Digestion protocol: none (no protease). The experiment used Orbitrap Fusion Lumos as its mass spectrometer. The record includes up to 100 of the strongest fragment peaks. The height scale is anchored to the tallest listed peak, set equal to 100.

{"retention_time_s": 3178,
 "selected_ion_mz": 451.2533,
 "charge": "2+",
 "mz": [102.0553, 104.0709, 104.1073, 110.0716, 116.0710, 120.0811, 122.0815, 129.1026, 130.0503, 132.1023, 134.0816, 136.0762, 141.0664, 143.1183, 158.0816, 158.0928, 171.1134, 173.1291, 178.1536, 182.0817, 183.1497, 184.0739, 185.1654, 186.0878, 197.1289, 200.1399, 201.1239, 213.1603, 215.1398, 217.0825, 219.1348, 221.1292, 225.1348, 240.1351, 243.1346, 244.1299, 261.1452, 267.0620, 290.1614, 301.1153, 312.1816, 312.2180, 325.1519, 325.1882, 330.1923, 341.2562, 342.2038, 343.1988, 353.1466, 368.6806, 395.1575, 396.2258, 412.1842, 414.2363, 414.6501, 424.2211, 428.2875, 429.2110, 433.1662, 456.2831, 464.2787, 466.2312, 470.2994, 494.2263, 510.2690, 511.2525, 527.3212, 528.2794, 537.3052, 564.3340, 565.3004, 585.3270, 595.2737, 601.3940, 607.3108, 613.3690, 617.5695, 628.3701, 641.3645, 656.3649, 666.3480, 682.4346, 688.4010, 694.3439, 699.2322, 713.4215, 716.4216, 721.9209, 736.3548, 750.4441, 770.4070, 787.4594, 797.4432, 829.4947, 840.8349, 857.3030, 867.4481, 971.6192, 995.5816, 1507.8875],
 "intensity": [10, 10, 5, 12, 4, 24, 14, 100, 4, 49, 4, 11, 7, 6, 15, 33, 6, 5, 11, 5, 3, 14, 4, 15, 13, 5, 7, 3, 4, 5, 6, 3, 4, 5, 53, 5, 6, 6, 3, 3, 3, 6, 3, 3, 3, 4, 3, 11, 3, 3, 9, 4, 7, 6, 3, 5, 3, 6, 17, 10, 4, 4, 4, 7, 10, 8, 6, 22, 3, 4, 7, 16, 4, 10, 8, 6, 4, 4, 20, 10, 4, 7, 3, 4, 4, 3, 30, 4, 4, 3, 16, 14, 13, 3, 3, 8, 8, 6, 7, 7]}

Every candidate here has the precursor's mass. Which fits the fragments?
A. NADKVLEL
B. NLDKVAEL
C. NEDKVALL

NADKVLEL, choice A. Series b and y, matched ions: 11 for A, 5 for B and 3 for C.

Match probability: 0.99
Fragment matches:
Imm-E: 102.0553
y1: 132.1023
a2: 158.0928
b2: 186.0878
y2-H2O: 243.1346
y2: 261.1452
b3: 301.1153
b6-H2O(2+): 312.1816
KVL internal: 341.2562
VLE internal: 342.2038
DKV internal: 343.1988
b4-NH3: 412.1842
ADKV internal: 414.2363
b4: 429.2110
DKVL internal: 456.2831
KVLE internal: 470.2994
b5-H2O: 510.2690
b5-NH3: 511.2525
b5: 528.2794
y5: 601.3940
a6: 613.3690
b6: 641.3645
y6: 716.4216
b7: 770.4070
y7: 787.4594